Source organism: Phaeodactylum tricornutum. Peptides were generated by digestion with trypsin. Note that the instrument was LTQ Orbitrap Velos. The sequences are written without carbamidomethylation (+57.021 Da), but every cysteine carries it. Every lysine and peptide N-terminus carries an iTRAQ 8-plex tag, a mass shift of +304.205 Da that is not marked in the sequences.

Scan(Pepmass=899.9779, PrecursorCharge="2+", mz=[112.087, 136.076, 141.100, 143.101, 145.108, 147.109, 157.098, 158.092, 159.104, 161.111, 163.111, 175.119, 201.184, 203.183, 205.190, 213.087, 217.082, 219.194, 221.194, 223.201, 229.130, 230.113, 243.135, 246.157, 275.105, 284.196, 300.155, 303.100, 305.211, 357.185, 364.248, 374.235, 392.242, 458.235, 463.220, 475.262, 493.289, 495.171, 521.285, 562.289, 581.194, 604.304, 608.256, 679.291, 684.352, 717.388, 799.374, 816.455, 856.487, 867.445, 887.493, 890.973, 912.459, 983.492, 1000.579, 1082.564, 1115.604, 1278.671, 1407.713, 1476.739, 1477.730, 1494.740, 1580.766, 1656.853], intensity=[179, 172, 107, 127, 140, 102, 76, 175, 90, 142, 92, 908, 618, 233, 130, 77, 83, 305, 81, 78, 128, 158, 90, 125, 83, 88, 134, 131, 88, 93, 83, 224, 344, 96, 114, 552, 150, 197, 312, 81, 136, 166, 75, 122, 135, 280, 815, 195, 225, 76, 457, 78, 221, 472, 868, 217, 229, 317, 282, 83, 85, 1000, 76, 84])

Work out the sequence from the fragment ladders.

Precursor (2+) at m/z 899.9779: neutral mass 1797.941 Da.

Reading the y ions from the C-terminus, with water plus a proton (19.018) as the start:
y1 175.119: +156.101 = R
y2 246.157: +71.038 = A
y4 475.262: +229.105 = a gap (could be Q + T, in either order)
y5 604.304: +129.042 = E
y6 717.388: +113.084 = L/I
y7 816.455: +99.067 = V
y8 887.493: +71.038 = A
y9 1000.579: +113.086 = L/I
y10 1115.604: +115.025 = D
y11 1278.671: +163.067 = Y
y12 1407.713: +129.042 = E
Difference between MH+ and the last y ion: 391.24 = S with the terminal +304.21

b series, read from the N-terminus, beginning at a proton (1.007):
b1 392.242: +391.235 = S with the terminal +304.21
b2 521.285: +129.043 = E
b3 684.352: +163.067 = Y
b4 799.374: +115.022 = D
b5 912.459: +113.085 = L/I
b6 983.492: +71.033 = A
b7 1082.564: +99.072 = V

These singly charged ions give only part of the sequence: SEYDLAVLE[gap 229.105]AR. Read L as L or I.

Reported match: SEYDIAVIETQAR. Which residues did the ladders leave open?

TQ accounts for the 229.105 gap (calc. 229.106).
Total: 1797.942 Da calculated, 1797.941 Da from the precursor.

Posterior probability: 0.99
Annotation:
mz,ion
112.087,Imm-R-NH3
136.076,Imm-Y
158.092,y1-NH3
175.119,y1
229.130,y2-NH3
230.113,internal TQ
243.135,internal IE
246.157,y2
284.196,internal IAV
300.155,internal DIA
305.211,intact tag
357.185,y3-NH3
364.248,a1
392.242,b1
458.235,y4-NH3
463.220,internal YDIA
475.262,y4
493.289,a2
521.285,b2
604.304,y5
684.352,b3
717.388,y6
799.374,b4
816.455,y7
887.493,y8
890.973,parent-H2O 2+
912.459,b5
983.492,b6
1000.579,y9
1082.564,b7
1115.604,y10
1278.671,y11
1407.713,y12